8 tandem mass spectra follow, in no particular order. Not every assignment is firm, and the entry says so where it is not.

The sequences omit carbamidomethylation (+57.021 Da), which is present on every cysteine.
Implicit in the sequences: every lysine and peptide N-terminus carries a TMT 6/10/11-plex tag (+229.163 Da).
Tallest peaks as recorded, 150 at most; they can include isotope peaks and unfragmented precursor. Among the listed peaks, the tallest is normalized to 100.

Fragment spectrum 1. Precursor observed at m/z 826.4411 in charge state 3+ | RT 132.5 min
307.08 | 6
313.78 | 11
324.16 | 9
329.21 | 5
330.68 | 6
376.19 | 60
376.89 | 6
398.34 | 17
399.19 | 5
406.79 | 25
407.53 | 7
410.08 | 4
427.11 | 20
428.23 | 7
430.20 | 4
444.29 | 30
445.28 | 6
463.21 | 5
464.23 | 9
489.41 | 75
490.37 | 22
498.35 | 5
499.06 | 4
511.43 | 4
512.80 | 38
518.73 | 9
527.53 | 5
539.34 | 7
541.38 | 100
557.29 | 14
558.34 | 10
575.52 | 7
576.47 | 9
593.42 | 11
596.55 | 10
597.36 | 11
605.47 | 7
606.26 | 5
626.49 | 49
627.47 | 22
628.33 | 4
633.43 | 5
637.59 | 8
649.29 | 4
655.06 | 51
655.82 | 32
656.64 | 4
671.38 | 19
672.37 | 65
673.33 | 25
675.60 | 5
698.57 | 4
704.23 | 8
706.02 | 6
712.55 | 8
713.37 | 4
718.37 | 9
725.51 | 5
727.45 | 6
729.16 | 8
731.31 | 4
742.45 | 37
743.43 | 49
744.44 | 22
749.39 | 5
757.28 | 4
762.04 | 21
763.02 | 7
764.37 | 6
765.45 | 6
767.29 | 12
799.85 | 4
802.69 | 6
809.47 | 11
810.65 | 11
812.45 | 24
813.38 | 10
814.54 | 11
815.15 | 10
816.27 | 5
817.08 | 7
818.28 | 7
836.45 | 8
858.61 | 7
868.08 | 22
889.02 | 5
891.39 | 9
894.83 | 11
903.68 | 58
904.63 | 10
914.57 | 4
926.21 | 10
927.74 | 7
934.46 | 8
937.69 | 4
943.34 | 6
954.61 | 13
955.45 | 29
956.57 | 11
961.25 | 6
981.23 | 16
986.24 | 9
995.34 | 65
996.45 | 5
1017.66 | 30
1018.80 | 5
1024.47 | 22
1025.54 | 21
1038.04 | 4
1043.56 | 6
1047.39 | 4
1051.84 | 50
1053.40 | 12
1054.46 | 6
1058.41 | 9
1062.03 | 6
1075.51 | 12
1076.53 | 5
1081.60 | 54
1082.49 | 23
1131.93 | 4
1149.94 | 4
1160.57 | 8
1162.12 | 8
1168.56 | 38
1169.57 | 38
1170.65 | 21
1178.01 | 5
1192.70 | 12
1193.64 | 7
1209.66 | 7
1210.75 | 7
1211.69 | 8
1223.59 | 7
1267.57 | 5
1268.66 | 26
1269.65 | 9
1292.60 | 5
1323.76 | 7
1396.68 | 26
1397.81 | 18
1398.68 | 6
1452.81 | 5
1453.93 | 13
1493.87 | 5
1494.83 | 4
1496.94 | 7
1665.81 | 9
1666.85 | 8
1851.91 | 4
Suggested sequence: VDIN[Deamidated]APDVDVQGPDWHLK
Reliability: very strong
Mods: deamidation on N4
Molecular formula: C106[13C]8H175N25[15N]2O34
Precursor neutral mass: 2476.301 Da
Ion assignments:
mz,ion
313.78,y3^2+
329.21,b1
376.19,y1
406.79,y4^2+
444.29,b2
445.28,b2 iso1
464.23,y5^2+
489.41,y2
490.37,y2 iso1
512.80,y6^2+
539.34,b3-H2O
541.38,y7^2+
557.29,b3
576.47,b9-H2O^2+
626.49,y3
627.47,y3 iso1
655.06,y9^2+
672.37,b4
673.33,b4 iso1
712.55,y10^2+
718.37,b12-H2O^2+
727.45,b12^2+
743.43,b5
744.44,b5 iso1
762.04,y11^2+
810.65,y12-H2O^2+
812.45,y4
813.38,y4 iso1
868.08,y13^2+
903.68,y14^2+
955.45,b7
956.57,b7 iso1
995.34,b16^2+
1017.66,y16^2+
1024.47,y6
1051.84,b17^2+
1075.51,y17^2+
1081.60,y7
1082.49,y7 iso1
1169.57,b9
1170.65,b9 iso1
1192.70,y8-NH3
1193.64,y8-NH3 iso1
1209.66,y8
1268.66,b10
1269.65,b10 iso1
1396.68,b11
1397.81,b11 iso1
1665.81,b14
1666.85,b14 iso1
1851.91,b15

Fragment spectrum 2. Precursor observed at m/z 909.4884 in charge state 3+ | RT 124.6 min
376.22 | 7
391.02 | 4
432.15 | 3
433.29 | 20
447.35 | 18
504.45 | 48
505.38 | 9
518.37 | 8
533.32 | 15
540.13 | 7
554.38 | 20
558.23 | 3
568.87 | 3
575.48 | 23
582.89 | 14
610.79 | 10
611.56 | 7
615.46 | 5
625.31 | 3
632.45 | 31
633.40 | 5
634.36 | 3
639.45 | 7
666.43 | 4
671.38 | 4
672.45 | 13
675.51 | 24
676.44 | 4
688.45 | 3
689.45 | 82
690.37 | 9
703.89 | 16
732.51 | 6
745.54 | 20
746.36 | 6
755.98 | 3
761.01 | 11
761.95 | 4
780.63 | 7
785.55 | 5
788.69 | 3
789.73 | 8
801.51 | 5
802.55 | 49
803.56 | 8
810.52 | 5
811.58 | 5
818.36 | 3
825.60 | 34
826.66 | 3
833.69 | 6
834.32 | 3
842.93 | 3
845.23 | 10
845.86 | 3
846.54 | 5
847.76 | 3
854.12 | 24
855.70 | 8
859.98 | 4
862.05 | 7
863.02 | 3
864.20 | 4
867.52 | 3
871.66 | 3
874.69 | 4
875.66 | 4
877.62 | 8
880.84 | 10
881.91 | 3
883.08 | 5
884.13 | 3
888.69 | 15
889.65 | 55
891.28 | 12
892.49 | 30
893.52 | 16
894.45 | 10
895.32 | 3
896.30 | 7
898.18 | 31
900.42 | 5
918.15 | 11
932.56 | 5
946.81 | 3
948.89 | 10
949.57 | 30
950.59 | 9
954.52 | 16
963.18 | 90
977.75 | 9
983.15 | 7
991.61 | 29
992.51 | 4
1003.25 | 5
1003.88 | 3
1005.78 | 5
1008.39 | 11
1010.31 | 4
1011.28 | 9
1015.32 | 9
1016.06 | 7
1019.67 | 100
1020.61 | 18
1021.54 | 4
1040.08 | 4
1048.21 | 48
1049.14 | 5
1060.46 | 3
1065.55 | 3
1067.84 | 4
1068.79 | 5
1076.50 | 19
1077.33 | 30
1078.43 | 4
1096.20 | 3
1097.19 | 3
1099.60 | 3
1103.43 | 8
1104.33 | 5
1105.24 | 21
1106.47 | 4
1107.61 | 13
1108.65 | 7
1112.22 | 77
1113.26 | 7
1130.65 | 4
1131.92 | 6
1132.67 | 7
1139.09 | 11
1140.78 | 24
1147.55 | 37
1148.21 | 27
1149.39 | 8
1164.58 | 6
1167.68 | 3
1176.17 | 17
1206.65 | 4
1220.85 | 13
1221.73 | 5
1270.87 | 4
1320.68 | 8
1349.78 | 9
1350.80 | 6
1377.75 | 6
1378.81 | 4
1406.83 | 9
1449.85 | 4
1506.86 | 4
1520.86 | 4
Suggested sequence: no peptide assigned
Precursor neutral mass: 2725.443 Da

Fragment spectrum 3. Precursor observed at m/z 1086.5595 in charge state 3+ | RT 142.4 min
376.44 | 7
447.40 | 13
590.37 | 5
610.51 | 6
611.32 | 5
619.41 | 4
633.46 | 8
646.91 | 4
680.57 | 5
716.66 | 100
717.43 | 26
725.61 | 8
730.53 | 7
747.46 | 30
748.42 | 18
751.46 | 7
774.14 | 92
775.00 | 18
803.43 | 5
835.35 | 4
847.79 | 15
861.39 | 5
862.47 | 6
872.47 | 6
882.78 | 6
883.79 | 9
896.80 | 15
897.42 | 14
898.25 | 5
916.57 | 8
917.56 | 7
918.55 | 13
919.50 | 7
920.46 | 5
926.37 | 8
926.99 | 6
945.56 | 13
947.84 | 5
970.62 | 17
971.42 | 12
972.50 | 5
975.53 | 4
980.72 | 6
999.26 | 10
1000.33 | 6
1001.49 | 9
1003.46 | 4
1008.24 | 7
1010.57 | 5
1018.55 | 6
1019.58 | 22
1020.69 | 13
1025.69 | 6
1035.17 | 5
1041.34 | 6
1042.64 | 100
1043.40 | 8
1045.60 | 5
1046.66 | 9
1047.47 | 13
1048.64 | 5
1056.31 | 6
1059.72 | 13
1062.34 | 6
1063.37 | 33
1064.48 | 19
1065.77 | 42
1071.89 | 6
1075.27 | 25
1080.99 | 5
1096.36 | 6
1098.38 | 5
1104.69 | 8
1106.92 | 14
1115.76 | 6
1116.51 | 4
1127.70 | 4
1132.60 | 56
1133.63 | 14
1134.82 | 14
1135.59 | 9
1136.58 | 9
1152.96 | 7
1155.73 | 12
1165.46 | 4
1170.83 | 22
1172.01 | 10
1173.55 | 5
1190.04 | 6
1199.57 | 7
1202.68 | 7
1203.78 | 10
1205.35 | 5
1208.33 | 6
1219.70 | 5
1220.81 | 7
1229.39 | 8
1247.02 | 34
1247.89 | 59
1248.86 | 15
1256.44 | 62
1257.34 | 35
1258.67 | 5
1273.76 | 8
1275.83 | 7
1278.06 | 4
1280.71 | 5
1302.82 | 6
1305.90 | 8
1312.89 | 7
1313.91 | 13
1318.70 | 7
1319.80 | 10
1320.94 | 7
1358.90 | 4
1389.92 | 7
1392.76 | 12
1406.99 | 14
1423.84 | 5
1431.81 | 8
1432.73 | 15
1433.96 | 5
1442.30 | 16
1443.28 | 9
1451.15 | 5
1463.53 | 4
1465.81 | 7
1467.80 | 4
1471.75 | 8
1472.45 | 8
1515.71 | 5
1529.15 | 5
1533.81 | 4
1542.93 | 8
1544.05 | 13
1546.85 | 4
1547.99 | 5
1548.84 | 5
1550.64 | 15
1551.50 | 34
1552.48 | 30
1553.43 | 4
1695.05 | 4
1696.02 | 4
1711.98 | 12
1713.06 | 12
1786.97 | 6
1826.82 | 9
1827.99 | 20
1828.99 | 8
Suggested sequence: SGPFGQIFRPDN[Deamidated]FVFGQSGAGNNWAK
Reliability: moderate
Next best: SGPFGQ[Deamidated]IFRPDNFVFGQSGAGNNWAK, very weak
Localization is not certain.
Precursor neutral mass: 3256.657 Da
Ion assignments under the best match:
mz,ion
447.40,y2
633.46,y3
716.66,b11^2+
747.46,y4
748.42,y4 iso1
774.14,b12^2+
803.43,b6
861.39,y5
896.80,b14^2+
916.57,b7
918.55,y6
919.50,y6 iso1
970.62,b15^2+
999.26,b16^2+
1045.60,b8-H2O
1046.66,y8
1063.37,b17^2+
1106.92,b18^2+
1170.83,b20^2+
1202.68,b9-NH3
1219.70,b9
1247.02,b22-H2O^2+
1256.44,b22^2+
1318.70,y11
1431.81,b11
1432.73,b25-H2O^2+
1465.81,y12
1711.98,y14
1713.06,y14 iso1
1826.82,y15

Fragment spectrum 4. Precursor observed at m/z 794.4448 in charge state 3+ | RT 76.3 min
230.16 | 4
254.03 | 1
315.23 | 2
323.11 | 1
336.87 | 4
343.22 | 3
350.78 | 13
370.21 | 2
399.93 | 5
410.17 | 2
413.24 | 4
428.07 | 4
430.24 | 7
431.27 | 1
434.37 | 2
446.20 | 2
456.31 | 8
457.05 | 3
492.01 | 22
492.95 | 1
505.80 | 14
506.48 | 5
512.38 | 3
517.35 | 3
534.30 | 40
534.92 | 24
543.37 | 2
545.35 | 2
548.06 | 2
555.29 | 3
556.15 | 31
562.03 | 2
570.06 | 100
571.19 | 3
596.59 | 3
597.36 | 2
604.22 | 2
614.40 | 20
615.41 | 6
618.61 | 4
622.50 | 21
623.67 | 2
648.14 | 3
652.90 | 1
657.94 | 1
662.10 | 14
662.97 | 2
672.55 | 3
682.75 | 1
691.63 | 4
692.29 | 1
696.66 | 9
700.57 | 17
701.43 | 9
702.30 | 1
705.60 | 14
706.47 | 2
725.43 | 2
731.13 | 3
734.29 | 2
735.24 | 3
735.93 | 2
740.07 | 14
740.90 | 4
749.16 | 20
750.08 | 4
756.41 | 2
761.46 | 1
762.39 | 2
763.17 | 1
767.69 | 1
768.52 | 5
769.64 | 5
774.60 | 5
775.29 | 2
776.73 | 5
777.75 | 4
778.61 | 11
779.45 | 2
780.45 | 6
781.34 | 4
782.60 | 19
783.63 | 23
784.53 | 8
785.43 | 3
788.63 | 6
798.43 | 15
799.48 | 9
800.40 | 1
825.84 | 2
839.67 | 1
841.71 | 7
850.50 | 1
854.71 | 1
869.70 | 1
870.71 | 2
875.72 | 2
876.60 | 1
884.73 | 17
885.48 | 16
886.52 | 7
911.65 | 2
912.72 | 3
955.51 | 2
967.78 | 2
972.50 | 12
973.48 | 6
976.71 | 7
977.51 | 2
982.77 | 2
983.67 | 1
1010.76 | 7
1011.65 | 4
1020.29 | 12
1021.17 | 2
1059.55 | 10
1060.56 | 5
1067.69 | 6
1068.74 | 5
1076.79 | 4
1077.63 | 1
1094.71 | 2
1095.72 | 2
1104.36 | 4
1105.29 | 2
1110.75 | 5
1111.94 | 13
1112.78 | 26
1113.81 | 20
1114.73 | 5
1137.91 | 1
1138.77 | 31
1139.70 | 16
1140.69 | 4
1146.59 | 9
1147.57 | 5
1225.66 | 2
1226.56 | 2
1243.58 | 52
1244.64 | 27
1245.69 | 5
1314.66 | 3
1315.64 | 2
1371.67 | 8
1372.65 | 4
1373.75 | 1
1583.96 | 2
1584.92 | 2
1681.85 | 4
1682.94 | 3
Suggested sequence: LKPGGVGAPSSSSPSPSPSAR
Reliability: very strong
Mods: only the fixed ones
Molecular formula: C97[13C]8H175N27[15N]2O33
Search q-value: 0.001
Precursor neutral mass: 2380.313 Da
Ion assignments:
mz,ion
343.22,b1
350.78,b2^2+
413.24,y4-NH3
430.24,y4
431.27,y4 iso1
456.31,b5^2+
505.80,b6^2+
517.35,y5
534.30,b7^2+
570.06,b8^2+
614.40,y6
615.41,y6 iso1
622.50,y13^2+
662.10,b10^2+
672.55,a2
696.66,b11-H2O^2+
700.57,b2
701.43,y7
702.30,y7 iso1
705.60,b11^2+
740.07,b12-H2O^2+
749.16,b12^2+
769.64,a3
780.45,y8-H2O
783.63,b13-H2O^2+
798.43,y8
799.48,y8 iso1
884.73,b15^2+
885.48,y9
886.52,y9 iso1
911.65,b5
955.51,y10-NH3
972.50,y10
973.48,y10 iso1
976.71,b17^2+
1010.76,b6
1011.65,b6 iso1
1020.29,y20^2+
1059.55,y11
1060.56,y11 iso1
1067.69,b7
1138.77,b8
1139.70,b8 iso1
1146.59,y12
1147.57,y12 iso1
1226.56,y13-NH3
1243.58,y13
1244.64,y13 iso1
1314.66,y14
1315.64,y14 iso1
1371.67,y15
1372.65,y15 iso1
1583.96,b13
1681.85,y19
1682.94,y19 iso1

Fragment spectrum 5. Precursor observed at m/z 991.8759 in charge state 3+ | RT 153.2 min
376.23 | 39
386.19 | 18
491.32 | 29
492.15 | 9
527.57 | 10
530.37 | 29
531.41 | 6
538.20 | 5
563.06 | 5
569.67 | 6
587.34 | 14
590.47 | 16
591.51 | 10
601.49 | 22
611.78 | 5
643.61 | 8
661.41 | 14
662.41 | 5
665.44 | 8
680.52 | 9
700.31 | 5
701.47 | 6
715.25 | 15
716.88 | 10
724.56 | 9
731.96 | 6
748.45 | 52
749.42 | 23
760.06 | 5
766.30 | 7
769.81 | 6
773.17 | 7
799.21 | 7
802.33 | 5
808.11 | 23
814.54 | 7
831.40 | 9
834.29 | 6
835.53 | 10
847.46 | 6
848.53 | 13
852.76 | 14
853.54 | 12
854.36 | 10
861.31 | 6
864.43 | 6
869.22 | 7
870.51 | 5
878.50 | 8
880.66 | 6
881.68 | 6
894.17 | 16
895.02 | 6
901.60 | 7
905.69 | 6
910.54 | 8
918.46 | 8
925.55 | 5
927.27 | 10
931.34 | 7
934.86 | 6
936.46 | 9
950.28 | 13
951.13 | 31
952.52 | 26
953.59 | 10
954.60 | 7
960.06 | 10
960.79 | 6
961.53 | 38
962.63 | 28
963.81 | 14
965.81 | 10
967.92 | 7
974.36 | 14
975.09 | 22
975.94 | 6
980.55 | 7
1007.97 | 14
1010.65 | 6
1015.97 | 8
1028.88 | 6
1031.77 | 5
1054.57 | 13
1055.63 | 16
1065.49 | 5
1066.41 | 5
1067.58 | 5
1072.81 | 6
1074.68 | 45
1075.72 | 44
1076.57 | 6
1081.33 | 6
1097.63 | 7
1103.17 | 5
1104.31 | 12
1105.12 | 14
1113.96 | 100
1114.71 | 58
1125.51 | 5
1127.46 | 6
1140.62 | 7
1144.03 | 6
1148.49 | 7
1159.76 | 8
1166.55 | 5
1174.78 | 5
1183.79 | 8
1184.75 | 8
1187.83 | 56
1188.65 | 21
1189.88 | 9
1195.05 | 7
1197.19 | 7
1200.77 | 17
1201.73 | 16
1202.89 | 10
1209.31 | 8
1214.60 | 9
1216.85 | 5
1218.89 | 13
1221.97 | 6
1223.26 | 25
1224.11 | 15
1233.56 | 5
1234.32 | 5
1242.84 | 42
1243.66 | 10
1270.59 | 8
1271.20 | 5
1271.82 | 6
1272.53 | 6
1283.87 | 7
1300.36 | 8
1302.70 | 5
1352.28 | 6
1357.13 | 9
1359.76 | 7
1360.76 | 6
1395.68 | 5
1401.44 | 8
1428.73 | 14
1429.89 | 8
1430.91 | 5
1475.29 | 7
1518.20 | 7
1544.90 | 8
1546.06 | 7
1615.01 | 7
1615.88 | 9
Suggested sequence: GVPQIEVTFDIDAN[Deamidated]GILNVSAVDK
Reliability: strong
Mods: deamidation on N14
Molecular formula: C127[13C]8H219N29[15N]2O43
Precursor neutral mass: 2972.606 Da
Ion assignments:
mz,ion
376.23,y1
386.19,b2
491.32,y2
492.15,y2 iso1
590.47,y3
661.41,y4
662.41,y4 iso1
680.52,y11^2+
724.56,b5
748.45,y5
749.42,y5 iso1
808.11,b13^2+
835.53,b6-H2O
847.46,y6
894.17,b15^2+
952.52,b7
953.59,b7 iso1
961.53,y7
962.63,y7 iso1
1074.68,y8
1113.96,b19^2+
1183.79,b21-H2O^2+ or b9-NH3
1187.83,y9
1188.65,y9 iso1
1200.77,b9
1201.73,b9 iso1
1359.76,y11
1360.76,y11 iso1
1428.73,b11
1429.89,b11 iso1
1615.01,b13
1615.88,b13 iso1

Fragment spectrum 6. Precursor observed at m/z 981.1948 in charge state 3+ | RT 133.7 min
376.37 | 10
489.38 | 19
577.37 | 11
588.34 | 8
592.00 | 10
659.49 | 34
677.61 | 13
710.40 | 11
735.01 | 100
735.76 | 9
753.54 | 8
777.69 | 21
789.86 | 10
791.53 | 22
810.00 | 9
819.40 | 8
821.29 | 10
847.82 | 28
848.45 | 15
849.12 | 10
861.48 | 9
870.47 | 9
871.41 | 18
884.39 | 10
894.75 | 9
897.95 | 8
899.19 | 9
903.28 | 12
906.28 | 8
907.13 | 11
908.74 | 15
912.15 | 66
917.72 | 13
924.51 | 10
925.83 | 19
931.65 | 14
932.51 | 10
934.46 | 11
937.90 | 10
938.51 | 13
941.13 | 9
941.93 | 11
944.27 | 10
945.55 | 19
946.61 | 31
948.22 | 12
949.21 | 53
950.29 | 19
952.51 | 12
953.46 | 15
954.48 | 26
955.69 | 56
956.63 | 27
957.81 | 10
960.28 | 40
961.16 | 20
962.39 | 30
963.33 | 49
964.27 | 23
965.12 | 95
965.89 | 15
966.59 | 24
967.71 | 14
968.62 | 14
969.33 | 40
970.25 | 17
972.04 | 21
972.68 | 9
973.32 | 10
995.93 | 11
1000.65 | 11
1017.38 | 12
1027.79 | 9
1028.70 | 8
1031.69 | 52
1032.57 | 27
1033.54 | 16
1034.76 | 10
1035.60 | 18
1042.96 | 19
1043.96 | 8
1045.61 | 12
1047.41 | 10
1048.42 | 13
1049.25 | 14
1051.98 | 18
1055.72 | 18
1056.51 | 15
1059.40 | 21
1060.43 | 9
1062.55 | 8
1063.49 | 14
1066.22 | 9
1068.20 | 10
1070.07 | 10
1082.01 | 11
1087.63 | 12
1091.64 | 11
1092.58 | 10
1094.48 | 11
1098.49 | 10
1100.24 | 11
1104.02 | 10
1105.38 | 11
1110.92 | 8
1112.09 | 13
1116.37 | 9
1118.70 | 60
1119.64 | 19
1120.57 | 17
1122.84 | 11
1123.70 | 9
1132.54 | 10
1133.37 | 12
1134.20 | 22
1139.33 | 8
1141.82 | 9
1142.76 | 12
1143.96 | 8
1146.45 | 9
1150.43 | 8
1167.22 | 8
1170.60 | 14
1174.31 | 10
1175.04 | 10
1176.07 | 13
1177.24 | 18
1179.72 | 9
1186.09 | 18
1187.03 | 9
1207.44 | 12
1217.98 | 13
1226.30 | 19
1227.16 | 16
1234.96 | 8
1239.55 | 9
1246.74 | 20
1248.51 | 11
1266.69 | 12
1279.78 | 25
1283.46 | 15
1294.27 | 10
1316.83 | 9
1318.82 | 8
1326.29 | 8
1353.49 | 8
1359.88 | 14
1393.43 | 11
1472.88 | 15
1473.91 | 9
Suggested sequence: RSDSSGGYNLSDIIQSPSSTGLLK isolated at M+1
Reliability: very strong
Mods: only the fixed ones
Molecular formula: C120[13C]8H212N32[15N]2O44
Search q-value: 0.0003
Precursor neutral mass: 2940.563 Da (M+1 peak)
Ion assignments:
mz,ion
376.37,y1
489.38,y2
588.34,b3
659.49,y4
735.01,b12^2+
791.53,b13^2+ or a6
819.40,b6
894.75,y15^2+
912.15,b15^2+
946.61,b16-H2O^2+
955.69,b16^2+
1031.69,y8
1032.57,y8 iso1
1118.70,y9
1119.64,y9 iso1
1141.82,b20^2+
1177.24,y21^2+
1234.96,y22^2+
1246.74,y10
1266.69,b10
1283.46,b23^2+
1359.88,y11
1472.88,y12
1473.91,y12 iso1

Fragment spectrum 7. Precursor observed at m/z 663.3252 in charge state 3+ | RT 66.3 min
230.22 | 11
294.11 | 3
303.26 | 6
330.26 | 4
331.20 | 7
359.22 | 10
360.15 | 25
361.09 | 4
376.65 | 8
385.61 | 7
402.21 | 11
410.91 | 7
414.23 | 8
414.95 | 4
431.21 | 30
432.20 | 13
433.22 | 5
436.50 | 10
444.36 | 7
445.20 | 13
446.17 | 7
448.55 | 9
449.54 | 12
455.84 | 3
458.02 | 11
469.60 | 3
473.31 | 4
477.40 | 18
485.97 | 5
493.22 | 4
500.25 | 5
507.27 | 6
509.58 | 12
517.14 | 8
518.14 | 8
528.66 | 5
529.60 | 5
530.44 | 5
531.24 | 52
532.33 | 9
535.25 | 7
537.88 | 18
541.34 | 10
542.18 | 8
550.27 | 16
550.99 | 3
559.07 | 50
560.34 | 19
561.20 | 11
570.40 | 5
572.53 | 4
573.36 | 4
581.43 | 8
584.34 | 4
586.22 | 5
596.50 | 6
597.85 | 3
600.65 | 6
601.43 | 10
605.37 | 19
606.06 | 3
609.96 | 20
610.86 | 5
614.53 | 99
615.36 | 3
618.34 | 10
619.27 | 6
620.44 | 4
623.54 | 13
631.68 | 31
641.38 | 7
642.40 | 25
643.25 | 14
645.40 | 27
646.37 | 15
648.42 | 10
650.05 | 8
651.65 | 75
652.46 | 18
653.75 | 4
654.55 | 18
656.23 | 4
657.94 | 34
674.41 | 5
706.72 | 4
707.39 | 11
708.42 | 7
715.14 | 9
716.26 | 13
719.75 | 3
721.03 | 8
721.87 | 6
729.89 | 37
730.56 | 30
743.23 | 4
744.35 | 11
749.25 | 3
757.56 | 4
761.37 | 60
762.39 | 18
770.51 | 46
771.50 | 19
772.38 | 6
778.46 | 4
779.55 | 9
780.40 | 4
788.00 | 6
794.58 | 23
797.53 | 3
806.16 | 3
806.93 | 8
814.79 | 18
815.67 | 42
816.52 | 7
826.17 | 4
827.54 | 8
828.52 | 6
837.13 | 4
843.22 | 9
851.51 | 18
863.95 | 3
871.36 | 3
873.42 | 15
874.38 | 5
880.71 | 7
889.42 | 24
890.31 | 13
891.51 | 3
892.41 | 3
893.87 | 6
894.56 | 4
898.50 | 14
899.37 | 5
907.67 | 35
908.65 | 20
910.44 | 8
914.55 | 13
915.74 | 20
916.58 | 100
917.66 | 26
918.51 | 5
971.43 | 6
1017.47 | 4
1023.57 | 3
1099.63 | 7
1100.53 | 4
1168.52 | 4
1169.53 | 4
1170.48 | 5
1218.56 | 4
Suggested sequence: DSPLQGSGQQN[Deamidated]SQAGQR
Reliability: strong
Mods: deamidation on N11
Molecular formula: C76[13C]4H131N26[15N]O32
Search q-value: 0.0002
Precursor neutral mass: 1986.954 Da
Ion assignments:
mz,ion
303.26,y2
360.15,y3
361.09,y3 iso1
414.23,b2-H2O or y4-NH3
431.21,y4
445.20,y8^2+
477.40,b8-H2O^2+
509.58,y9^2+
537.88,y10^2+
541.34,b9-H2O^2+ or y5-H2O
550.27,b9^2+
581.43,y11^2+
609.96,y12^2+
614.53,b10^2+
642.40,b4
646.37,y6
730.56,y14^2+
744.35,y7-NH3
761.37,y7
762.39,y7 iso1
770.51,b5 or b13-H2O^2+
779.55,b13^2+
827.54,b6
889.42,y8
890.31,y8 iso1
898.50,b16-H2O^2+
907.67,b16^2+
914.55,b7
971.43,b8
1017.47,y9
1099.63,b9
1100.53,b9 iso1
1218.56,y12

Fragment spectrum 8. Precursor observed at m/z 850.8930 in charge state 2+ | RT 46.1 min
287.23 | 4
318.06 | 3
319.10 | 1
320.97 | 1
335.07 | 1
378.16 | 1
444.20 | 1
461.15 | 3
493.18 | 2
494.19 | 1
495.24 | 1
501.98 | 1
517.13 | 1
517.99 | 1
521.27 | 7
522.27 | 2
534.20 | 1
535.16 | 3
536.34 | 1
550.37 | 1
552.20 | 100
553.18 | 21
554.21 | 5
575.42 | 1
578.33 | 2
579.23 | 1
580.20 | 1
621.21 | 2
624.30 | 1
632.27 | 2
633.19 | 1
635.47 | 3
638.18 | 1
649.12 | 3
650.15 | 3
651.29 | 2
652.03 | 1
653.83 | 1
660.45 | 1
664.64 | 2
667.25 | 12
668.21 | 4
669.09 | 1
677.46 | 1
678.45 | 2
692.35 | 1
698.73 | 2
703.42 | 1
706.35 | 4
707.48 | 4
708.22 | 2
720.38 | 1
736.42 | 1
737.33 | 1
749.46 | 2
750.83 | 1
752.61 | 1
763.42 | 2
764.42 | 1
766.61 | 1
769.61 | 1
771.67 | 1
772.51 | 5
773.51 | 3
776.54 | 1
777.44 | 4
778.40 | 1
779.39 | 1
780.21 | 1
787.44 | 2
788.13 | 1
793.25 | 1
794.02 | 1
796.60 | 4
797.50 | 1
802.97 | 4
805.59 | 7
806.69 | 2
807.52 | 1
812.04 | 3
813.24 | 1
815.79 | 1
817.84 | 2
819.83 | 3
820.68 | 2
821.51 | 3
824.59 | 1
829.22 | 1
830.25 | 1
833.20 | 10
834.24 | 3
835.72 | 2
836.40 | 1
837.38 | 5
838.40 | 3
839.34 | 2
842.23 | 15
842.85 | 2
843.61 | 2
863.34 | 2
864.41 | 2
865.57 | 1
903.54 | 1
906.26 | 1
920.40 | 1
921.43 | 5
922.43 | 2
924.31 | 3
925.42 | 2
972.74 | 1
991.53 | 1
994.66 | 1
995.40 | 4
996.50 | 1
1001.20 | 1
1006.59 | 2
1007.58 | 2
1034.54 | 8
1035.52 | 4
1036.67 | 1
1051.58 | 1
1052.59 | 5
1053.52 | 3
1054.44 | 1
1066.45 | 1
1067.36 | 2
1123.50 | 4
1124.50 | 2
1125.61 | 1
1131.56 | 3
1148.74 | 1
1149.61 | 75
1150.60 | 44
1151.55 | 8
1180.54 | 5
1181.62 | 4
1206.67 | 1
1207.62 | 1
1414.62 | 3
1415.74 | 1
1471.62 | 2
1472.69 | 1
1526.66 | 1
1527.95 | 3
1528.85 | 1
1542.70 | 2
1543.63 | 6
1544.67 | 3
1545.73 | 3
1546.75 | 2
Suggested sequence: GPHGGAASGLN[Deamidated]GCCR
Reliability: very strong
Mods: deamidation on N11
Molecular formula: C64[13C]4H110N23[15N]O23S2
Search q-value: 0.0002
Precursor neutral mass: 1699.771 Da
Ion assignments:
mz,ion
287.23,b1
318.06,y2-NH3
521.27,b3
522.27,b3 iso1
535.16,y4-NH3
536.34,y4-NH3 iso1
552.20,y4
553.18,y4 iso1
578.33,b4
579.23,b4 iso1
635.47,b5
667.25,y5
668.21,y5 iso1
706.35,b6
777.44,b7
778.40,b7 iso1
837.38,y7
838.40,y7 iso1
842.23,parent-H2O^2+
921.43,b9
922.43,b9 iso1
924.31,y8
995.40,y9
996.50,y9 iso1
1006.59,a10
1034.54,b10
1035.52,b10 iso1
1123.50,y11
1124.50,y11 iso1
1131.56,b11-H2O
1149.61,b11
1150.60,b11 iso1
1180.54,y12
1181.62,y12 iso1
1414.62,y14
1415.74,y14 iso1

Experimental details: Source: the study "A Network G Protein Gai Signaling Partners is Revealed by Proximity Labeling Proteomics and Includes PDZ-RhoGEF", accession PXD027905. organism=Homo sapiens. The proteins underwent trypsin digestion. Acquired on Orbitrap Fusion with CID. Low-resolution MS/MS; allow 0.5 m/z on fragment masses.